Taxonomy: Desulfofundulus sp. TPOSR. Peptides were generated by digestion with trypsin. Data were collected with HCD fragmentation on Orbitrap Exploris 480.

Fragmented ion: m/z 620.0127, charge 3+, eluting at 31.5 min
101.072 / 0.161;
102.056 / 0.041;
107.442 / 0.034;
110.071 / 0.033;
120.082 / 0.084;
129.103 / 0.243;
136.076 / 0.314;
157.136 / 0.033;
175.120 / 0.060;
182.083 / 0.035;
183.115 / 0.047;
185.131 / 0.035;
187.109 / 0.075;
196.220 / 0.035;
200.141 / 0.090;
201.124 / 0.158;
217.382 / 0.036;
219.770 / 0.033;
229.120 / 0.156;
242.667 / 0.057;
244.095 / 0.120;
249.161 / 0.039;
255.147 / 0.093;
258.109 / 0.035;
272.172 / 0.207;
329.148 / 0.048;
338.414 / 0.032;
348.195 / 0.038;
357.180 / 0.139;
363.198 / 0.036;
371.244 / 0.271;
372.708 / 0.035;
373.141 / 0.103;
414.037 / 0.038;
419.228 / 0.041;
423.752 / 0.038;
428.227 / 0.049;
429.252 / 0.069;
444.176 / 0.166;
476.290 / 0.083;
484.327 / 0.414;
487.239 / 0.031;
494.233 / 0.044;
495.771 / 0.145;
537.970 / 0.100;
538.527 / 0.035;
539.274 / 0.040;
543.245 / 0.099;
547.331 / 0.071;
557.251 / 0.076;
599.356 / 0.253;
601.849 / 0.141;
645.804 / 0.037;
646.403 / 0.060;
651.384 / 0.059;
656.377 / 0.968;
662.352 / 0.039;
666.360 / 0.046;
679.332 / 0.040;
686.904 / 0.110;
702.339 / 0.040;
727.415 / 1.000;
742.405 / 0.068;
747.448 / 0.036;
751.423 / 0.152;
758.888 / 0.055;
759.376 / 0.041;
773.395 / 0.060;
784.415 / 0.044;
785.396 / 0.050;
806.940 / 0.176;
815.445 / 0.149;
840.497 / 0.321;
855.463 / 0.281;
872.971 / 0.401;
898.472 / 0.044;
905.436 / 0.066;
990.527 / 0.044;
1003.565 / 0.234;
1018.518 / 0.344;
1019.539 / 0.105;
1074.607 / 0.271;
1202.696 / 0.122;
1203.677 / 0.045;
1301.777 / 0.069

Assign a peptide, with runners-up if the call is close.
IDQEAVKAYIAGDIVPR [99%]

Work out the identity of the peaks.
ion	m/z
immonium Q	101.072
immonium E	102.056
immonium Y	136.076
int(IA-CO)	157.136
y(1)	175.120
int(IA)	185.131
int(KA)	200.141
a(2)	201.124
b(2)	229.120
y(4)²⁺	242.667
int(DQ)	244.095
y(2)-NH3	255.147
int(QE)	258.109
y(2)	272.172
int(QEA)	329.148
int(AYI)	348.195
b(3)	357.180
y(3)	371.244
int(DQE)	373.141
b(8)-H2O²⁺	419.228
b(8)²⁺	428.227
int(DQEA)	444.176
int(KAYI)	476.290
y(4)	484.327
b(5)	557.251
y(5)	599.356
y(11)²⁺	601.849
y(12)²⁺	651.384
y(6)	656.377
b(13)-NH3²⁺	679.332
y(13)²⁺	686.904
y(7)	727.415
y(14)²⁺	751.423
b(7)	784.415
y(15)-NH3²⁺	806.940
y(15)²⁺	815.445
y(8)	840.497
b(8)	855.463
y(16)²⁺	872.971
a(9)	990.527
y(9)	1003.565
b(9)	1018.518
y(10)	1074.607
y(11)	1202.696
y(12)	1301.777

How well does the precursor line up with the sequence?
Calculation gives m/z 620.0071, hence an error of +9.0 ppm.

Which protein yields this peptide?
Dissimilatory-type sulfite reductase subunit alpha (dsrA, A0A6N7IRH1, Desulfofundulus thermobenzoicus), residues 281 to 297; the same sequence is also encoded elsewhere (other genes: 1).

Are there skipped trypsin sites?
The chain stayed uncut after K7, which makes 1.

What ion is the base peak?
The ion at m/z 727.415 is y(7), corresponding to the last 7 residues (AGDIVPR), charge 1+.